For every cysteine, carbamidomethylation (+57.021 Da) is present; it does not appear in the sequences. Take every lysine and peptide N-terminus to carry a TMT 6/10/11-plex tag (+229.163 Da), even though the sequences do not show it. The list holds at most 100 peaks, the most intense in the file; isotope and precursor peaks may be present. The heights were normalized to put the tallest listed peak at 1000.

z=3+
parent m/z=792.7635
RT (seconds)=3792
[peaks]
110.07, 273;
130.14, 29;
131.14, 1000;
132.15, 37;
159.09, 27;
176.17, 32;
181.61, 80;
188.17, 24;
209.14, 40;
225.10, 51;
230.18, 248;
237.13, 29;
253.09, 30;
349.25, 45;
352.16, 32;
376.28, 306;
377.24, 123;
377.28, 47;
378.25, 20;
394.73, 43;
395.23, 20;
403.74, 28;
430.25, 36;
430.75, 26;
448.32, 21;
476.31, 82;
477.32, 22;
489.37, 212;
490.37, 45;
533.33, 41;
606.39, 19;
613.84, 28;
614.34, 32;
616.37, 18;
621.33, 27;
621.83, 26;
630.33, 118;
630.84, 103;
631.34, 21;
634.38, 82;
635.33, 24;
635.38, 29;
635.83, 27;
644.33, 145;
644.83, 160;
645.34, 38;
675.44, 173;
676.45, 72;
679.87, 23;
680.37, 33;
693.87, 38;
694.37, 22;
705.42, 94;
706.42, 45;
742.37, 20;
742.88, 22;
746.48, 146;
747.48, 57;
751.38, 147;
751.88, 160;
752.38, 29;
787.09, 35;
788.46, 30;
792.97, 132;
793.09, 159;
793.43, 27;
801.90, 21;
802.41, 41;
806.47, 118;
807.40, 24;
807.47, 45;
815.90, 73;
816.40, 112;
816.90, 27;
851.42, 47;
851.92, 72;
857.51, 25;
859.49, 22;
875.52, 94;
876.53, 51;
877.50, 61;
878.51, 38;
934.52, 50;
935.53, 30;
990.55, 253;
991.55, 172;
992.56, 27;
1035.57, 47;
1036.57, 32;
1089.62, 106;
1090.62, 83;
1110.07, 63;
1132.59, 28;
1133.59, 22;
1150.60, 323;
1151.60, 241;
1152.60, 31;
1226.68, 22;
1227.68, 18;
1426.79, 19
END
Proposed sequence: FVGTATAGTDHVDEAWLK
Estimated probability: 0.99
Molecular formula: C102[13C]8H168N24[15N]2O32 | Share of listed intensity explained: 83% | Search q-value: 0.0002 | From protein: Erythronate-4-phosphate dehydrogenase (pdxB, Q8XCR0) | Taxon: Escherichia coli | Precursor neutral mass: 2375.269 Da
What each peak is: reporter (131.14); b10 (1150.60); y1 (376.28); imm. H (110.07); y6 (990.55); b10 13C (1151.60); y2 (489.37); y3 (675.44); y6 13C (991.55); b11(2+) 13C (644.83); b13(2+) 13C (751.88); b13(2+) (751.38); y4 (746.48); b11(2+) (644.33); b1 (377.24); b6 (806.47); b14(2+) 13C (816.40); y7 (1089.62); b5 (705.42); y5 (875.52); y7 13C (1090.62); b4 (634.38); b2 (476.31); b14(2+) (815.90); y3 13C (676.45); b15(2+) 13C (851.92); b7 (877.50); y4 13C (747.48); internal DH-CO (225.10); y5 13C (876.53); b8 (934.52); b15(2+) (851.42); b9 (1035.57); y1 13C (377.28); b5 13C (706.42); a1 (349.25); b6 13C (807.47); y2 13C (490.37); b3 (533.33); internal HV-CO (209.14); b11(2+) 13C2 (645.34); b12(2+) (693.87); b7 13C (878.51); reporter 13C (132.15); p-NH3(3+) (787.09); internal DHV (352.16); b9 13C (1036.57); y8(2+) 13C (614.34); b10 13C2 (1152.60); internal DH (253.09); b8 13C (935.53); b6-H2O (788.46); internal HV (237.13); b4 13C (635.38); b13(2+) 13C2 (752.38); reporter (130.14); y8(2+) (613.84); b10-H2O (1132.59); b11-H2O(2+) 13C (635.83); b14(2+) 13C2 (816.90); imm. W (159.09); y6 13C2 (992.56); y5-H2O (857.51); b11-H2O(2+) (635.33); b12(2+) 13C (694.37); b13-H2O(2+) 13C (742.88); b2 13C (477.32); b7-H2O (859.49); b10-H2O 13C (1133.59); y8 (1226.68); a2 (448.32); b1 13C (378.25); b13-H2O(2+) (742.37); a4 (606.39); y8 13C (1227.68); b4-H2O (616.37)

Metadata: Sampled organism(s): Escherichia coli. Sample conditions: strain: DH5-alpha; material: cell lysate digest; medium: LB broth. The protein sample was treated with trypsin for digestion. Instrument used: Orbitrap Fusion. Fragmentation used: HCD.